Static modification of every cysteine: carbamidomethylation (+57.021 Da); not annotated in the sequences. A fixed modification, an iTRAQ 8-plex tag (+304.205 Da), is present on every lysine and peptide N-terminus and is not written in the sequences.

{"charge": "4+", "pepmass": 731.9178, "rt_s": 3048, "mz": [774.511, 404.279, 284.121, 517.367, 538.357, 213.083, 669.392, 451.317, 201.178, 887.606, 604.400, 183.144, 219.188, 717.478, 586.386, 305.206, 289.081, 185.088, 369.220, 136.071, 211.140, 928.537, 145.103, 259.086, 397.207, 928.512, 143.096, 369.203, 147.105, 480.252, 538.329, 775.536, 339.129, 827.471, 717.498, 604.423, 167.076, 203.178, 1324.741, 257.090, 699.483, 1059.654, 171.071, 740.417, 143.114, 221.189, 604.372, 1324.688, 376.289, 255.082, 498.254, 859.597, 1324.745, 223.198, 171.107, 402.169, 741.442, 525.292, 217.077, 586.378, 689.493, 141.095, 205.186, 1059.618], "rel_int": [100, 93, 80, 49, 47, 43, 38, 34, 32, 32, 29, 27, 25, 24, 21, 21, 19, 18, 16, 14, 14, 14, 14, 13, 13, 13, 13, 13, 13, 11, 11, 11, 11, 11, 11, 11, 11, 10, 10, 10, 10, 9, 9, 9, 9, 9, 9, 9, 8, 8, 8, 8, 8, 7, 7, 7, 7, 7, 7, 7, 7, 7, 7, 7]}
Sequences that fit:
  VISLGIGDTTEPIPDAITSAMSK | 0.99
Elemental formula: C114[13C]14H218N30[15N]2O42S | Monoisotopic mass: 2923.6037 Da | Mass error: +13.1 ppm | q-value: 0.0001 | Neutral mass: 2923.642 Da | Order not fixed by the main ion series: I6-D8, T9-I13, P14-I17
Matched peaks:
- 376.289: a1
- 397.207: internal IPDA
- 404.279: b1
- 451.317: y1
- 498.254: internal PDAIT
- 517.367: b2
- 538.357: y2
- 586.386: b3-H2O
- 604.400: b3
- 669.392: y3
- 699.483: b4-H2O
- 717.478: b4
- 740.417: y4
- 774.511: b5
- 827.471: y5
- 928.512: y6
- 1059.618: b8
- 1324.688: y10

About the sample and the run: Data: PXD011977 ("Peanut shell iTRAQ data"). Sampled organism(s): Arachis hypogaea. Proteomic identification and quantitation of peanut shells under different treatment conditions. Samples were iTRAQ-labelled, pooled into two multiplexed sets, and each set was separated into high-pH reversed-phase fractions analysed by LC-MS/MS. The sample: run type: fraction series; material: shell; extract: high-pH reversed-phase peptide fraction; itraq channels: mixed treatment conditions. The proteins underwent trypsin digestion. Instrument | TripleTOF 5600.